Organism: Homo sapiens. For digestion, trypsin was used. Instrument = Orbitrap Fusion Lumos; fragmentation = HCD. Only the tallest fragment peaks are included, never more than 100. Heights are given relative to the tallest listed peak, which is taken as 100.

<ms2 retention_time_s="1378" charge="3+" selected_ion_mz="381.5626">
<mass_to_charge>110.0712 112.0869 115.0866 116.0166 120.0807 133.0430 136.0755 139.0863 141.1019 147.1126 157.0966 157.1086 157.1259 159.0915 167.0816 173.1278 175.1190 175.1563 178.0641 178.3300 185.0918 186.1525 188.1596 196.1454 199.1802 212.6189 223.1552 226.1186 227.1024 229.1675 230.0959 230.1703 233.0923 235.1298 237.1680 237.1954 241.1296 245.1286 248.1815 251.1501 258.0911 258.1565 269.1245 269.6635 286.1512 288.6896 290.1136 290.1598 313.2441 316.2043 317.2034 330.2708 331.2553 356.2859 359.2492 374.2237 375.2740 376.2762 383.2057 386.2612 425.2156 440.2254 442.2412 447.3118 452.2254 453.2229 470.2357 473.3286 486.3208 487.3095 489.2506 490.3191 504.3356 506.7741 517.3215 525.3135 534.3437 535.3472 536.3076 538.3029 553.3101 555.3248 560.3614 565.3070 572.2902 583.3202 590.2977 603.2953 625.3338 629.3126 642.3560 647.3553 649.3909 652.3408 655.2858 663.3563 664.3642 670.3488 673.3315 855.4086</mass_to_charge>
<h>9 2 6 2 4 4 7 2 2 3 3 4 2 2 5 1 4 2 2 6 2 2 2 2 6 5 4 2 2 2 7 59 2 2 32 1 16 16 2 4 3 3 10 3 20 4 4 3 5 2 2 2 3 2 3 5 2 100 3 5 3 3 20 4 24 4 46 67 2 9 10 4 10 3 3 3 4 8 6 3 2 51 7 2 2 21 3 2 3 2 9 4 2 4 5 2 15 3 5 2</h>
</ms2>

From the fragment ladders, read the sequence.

For the precursor at m/z 381.5626 in charge state 3+, the neutral mass is 1141.666 Da.

y ladder, starting at 19.018 for water plus a proton, read from the C-terminus:
y1 376.2762: +357.2584 = K(+229.16)
y2 473.3286: +97.0524 = P
y3 560.3614: +87.0328 = S
Interval from the last y ion to the full peptide (MH+): 582.31 = a gap of unknown composition

For the b series, read from the N-terminus and start from a proton (1.007):
b2 286.1512: +285.1439 = possibly E + R, or V + W (order not shown)
b3 383.2057: +97.0545 = P
b4 470.2357: +87.0300 = S
b5 583.3202: +113.0845 = L/I
b6 670.3488: +87.0286 = S
Remaining mass between the last b ion and MH+ - H2O: 454.31 = possibly K(+229.16) + P (order not shown)

Putting the steps together: <285.1439>PSLSPK(tmt). This is not a full sequence. L stands for leucine or isoleucine, which have the same mass.

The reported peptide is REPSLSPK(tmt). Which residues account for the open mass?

The gap of 285.1439 is RE, calculated 285.144.
The peptide's calculated mass is 1141.666 Da.

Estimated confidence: almost certain
Assignments:
ion	m/z
y1	376.28
y2	473.33
y2(2+)	237.17
y3	560.36
b2	286.15
b3	383.21
b4	470.24
b5	583.32
b6	670.35
y1-NH3	359.25
b2-NH3	269.12
b4-H2O	452.23
b5-H2O	565.31
b6-H2O	652.34
a2	258.16
a4	442.24
a5	555.32
a6	642.36
PS-CO internal	157.10
PS-H2O internal	167.08
PS internal	185.09
EP internal	227.10
immonium R-NH3	112.09
cleaved tag	230.17